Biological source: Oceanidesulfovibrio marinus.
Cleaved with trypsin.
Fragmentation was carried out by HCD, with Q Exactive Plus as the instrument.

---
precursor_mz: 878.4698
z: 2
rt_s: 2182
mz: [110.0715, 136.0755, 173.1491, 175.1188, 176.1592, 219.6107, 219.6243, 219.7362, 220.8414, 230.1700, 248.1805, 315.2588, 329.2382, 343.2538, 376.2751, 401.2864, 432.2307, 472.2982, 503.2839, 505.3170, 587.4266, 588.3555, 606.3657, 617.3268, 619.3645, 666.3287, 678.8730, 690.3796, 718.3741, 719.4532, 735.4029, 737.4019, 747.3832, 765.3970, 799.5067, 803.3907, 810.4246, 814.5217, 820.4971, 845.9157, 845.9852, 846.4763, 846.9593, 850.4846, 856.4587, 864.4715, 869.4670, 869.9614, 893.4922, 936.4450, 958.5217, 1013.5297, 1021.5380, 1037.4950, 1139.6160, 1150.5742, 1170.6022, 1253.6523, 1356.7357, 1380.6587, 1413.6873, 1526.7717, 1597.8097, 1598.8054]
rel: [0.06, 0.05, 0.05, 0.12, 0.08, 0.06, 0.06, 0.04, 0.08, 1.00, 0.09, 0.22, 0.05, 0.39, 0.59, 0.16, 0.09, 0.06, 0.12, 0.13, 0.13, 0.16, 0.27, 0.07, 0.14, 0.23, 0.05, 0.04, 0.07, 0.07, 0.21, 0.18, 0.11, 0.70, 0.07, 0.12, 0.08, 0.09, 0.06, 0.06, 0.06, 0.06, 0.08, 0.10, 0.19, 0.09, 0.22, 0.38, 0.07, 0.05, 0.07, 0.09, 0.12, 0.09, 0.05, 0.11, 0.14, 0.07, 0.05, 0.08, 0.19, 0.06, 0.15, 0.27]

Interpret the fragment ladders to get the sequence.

Neutral mass 1754.925 Da (precursor m/z 878.4698, 2+).

y series, C-terminal end first, starting from the mass of water plus a proton (19.018):
y1 376.2751: +357.2573 = K(+229.16)
y2 505.3170: +129.0419 = E
y3 606.3657: +101.0487 = T
y4 719.4532: +113.0875 = L/I
y5 820.4971: +101.0439 = T
y? 1139.6160: +319.1189 = a gap of unknown composition
y? 1253.6523: +114.0363 = N
y? 1413.6873: +160.0350 = C(+57.02)
Intact peptide (MH+) less the final y ion: 342.25 = L/I with the terminal +229.16

From a start of one proton (1.007), the b ions read from the N-terminal end:
b1 343.2538: +342.2465 = L/I with the terminal +229.16
b2 503.2839: +160.0301 = C(+57.02)
b3 617.3268: +114.0429 = N
b4 718.3741: +101.0473 = T
b? 936.4450: +218.0709 = a mass that would fit A + M(+15.99), or M + S
b? 1037.4950: +101.0500 = T
b? 1150.5742: +113.0792 = L/I
b? 1380.6587: +230.0845 = a mass that would fit E + T
Remaining mass between the last b ion and MH+ - H2O: 357.26 = K(+229.16)

So far the sequence reads (+229.16)-LC(+57.02)NT(218.0709 Da)TLTEK(+229.16), with masses in place of the unread parts. Each L may be isoleucine.

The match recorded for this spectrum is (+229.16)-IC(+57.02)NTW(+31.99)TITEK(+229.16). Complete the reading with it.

The gap of 218.0709 is W(+31.99), calculated 218.069.
Total: 1754.928 Da calculated, 1754.925 Da from the precursor.

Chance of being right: 90%
Ion assignments:
230.1700,tag ion
315.2588,a1
343.2538,b1
376.2751,y1
503.2839,b2
505.3170,y2
588.3555,y3-H2O
606.3657,y3
617.3268,b3
690.3796,a4
718.3741,b4
719.4532,y4
820.4971,y5
869.4670,prec-H2O 2+
869.9614,prec-NH3 2+
936.4450,b5
1021.5380,y6-NH3
1037.4950,b6
1139.6160,y7
1150.5742,b7
1253.6523,y8
1380.6587,b9
1413.6873,y9